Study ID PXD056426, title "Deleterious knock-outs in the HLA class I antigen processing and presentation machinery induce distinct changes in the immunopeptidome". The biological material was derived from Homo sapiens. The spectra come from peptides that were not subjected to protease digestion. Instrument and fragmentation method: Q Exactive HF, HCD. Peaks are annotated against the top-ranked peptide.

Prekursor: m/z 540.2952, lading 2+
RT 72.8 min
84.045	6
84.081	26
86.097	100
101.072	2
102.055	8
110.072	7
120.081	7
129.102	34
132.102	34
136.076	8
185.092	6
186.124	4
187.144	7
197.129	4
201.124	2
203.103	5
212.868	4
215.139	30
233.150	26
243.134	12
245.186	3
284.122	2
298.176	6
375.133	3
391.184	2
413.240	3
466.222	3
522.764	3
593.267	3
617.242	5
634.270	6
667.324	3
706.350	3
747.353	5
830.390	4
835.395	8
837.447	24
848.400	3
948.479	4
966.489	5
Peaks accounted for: y1 = 132.102, y2 = 245.186, y7 = 837.447, y8 = 966.489, b2 = 243.134, b6 = 706.350, b7 = 835.395, b8 = 948.479, a2 = 215.139, E-H2O immonium = 84.045, L/I immonium = 86.097, E immonium = 102.055, Y immonium = 136.076
Hits:
* LESGRYELL (prob. 98%)
PTMs: none | Molecular formula: C48H78N12O16 | Cleavages seen: 5 of 8 | Source protein: Bromodomain adjacent to zinc finger domain protein 1A (BAZ1A, Q9NRL2) | Protein's organism: Homo sapiens | Measured neutral mass: 1078.576 Da | Residues the ladder does not order: S3-Y6